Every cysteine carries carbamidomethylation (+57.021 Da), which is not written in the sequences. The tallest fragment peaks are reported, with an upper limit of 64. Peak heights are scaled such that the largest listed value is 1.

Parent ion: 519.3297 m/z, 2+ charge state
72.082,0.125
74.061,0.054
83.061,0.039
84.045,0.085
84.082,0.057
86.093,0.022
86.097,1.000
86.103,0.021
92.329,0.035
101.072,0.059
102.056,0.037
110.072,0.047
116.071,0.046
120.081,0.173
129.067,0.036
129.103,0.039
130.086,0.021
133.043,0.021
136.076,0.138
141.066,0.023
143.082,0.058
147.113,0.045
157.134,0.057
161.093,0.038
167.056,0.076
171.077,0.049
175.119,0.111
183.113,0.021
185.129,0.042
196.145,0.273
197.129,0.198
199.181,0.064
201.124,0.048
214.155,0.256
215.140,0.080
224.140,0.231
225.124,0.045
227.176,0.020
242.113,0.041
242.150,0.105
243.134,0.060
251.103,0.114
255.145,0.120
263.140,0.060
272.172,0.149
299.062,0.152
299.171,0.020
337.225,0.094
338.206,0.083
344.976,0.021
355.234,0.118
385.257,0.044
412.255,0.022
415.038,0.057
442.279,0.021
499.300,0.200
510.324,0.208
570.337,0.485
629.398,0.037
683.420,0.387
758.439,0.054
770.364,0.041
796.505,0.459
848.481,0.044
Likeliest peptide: QLLLANIPR (confidence 0.99)
Mods: none | Elemental formula: C47H84N14O12 | Share of listed intensity explained: 64% | Organism: Mus musculus | Stretches of unproven order: Q1-L2
Marked peaks: 175.119 = y1 | 272.172 = y2 | 385.257 = y3 | 499.300 = y4 | 570.337 = y5 | 683.420 = y6 | 796.505 = y7 | 242.150 = b2 | 355.234 = b3 | 255.145 = y2-NH3 | 224.140 = b2-H2O | 225.124 = b2-NH3 | 337.225 = b3-H2O | 338.206 = b3-NH3 | 101.072 = a1 | 214.155 = a2 | 510.324 = p-H2O^2 | 157.134 = internal-LA-CO | 185.129 = internal-LA | 199.181 = internal-LL-CO | 227.176 = internal-LL | 299.171 = internal-LAN | 412.255 = internal-LLAN | 84.045 = imm(Q-NH3) | 86.097 = imm(L/I)

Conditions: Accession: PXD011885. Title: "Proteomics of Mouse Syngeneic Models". The sample originates from Mus musculus. Proteins were subjected to digestion with trypsin. Instrument and fragmentation method: Q Exactive, HCD.